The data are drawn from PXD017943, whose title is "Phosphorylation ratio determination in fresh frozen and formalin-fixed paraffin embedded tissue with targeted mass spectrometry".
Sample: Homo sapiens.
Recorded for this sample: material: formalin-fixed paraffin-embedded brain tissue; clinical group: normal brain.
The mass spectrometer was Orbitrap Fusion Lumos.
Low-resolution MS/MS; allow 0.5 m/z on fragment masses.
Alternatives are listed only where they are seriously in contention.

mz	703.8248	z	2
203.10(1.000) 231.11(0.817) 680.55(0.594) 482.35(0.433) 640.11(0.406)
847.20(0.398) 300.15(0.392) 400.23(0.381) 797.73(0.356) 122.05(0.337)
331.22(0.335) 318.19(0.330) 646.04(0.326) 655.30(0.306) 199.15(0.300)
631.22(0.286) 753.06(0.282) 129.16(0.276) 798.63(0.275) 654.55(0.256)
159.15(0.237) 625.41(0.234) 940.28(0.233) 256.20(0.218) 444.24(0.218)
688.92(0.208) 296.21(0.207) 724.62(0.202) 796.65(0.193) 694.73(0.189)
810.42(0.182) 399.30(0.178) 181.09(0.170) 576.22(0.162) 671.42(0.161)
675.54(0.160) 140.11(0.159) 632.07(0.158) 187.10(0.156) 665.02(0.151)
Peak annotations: none made
Proposed sequence: unidentified
Neutral mass: 1405.635 Da